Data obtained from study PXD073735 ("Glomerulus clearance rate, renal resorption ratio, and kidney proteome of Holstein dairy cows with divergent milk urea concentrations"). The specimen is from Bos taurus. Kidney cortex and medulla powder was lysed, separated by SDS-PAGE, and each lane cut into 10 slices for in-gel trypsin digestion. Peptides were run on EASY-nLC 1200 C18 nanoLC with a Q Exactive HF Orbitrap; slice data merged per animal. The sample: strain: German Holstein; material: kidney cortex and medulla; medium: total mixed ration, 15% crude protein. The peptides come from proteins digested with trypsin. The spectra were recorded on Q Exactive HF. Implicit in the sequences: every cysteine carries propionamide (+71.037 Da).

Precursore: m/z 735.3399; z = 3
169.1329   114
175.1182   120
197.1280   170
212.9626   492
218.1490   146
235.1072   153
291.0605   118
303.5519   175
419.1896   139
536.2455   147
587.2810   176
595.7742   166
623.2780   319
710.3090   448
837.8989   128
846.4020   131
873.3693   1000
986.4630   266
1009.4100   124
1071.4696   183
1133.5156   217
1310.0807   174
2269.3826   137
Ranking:
1. FSPTHSTGQQFIYSGCSTGK (confidence 90%)
Formula: C96H142N26O32S; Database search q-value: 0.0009
Peaks accounted for:
mz,ion
873.3693,y8
710.3090,y7
623.2780,y6
986.4630,y9
1133.5156,y10
1071.4696,b10
235.1072,b2
536.2455,b10^2+